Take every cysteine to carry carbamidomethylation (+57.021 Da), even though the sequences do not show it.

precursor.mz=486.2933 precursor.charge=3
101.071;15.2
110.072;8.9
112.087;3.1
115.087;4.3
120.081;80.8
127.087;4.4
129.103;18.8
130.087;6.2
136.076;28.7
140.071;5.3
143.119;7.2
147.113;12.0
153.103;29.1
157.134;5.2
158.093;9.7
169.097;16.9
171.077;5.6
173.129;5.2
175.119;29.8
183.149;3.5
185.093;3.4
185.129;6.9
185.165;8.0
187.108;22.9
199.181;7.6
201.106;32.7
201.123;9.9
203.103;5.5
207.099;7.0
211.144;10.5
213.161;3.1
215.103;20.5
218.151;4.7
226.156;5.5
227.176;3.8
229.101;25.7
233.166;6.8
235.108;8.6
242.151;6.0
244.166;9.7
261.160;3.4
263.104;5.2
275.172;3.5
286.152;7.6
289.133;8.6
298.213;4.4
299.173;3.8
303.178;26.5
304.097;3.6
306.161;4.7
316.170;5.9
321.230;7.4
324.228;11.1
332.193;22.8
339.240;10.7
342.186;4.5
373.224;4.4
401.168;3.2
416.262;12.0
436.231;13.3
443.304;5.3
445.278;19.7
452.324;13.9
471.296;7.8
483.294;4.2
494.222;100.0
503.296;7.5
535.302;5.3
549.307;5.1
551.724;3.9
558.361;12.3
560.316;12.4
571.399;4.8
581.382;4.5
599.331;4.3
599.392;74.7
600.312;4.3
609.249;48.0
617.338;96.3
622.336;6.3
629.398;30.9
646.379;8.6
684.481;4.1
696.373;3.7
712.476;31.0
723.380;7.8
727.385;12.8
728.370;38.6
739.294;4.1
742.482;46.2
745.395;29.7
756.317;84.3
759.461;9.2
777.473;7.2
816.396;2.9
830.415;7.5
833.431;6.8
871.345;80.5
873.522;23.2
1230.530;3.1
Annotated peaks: 617.34 = y(7); 120.08 = immonium F; 599.39 = b(5); 728.37 = y(8)-NH3; 712.48 = b(6); 175.12 = y(1); 745.40 = y(8); 303.18 = y(3); 101.07 = immonium Q; 452.32 = b(4); 727.39 = y(8)-H2O; 560.32 = y(6); 416.26 = y(4); 324.23 = int. PLL; 339.24 = b(3); 158.09 = y(1)-NH3; 471.30 = int. PLLF; 286.15 = y(3)-NH3; 503.30 = y(5); 321.23 = b(3)-H2O; 242.15 = int. LGA; 226.16 = b(2); 571.40 = a(5); 218.15 = b(4)-NH3++; 581.38 = b(5)-H2O; 599.33 = y(7)-H2O; 600.31 = y(7)-NH3; 684.48 = a(6); 299.17 = int. IQG; 112.09 = immonium R-NH3
Top candidate: KPLLFIQGGSLGAR - confident
PTMs: none
Precursor mass error: +1.3 ppm
Bond coverage: 11 of 13
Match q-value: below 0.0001
From protein: UDP-N-acetylglucosamine--N-acetylmuramyl-(pentapeptide) pyrophosphoryl-undecaprenol N-acetylglucosamine transferase (murG, A0A0B7GZQ4)
Another precursor seems to contribute: VDFDGMMR (2+, m/z 485.71): 215.10 = b(2); 306.16 = y(2); 494.22 = y(4); 609.25 = y(5); 756.32 = y(6); 871.35 = y(7)

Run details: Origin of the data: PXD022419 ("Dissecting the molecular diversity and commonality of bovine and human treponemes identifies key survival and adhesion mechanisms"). Sample conditions: organism: Treponema phagedenis; material: cell pellet. The protease here was trypsin. Analysis was carried out on Q Exactive.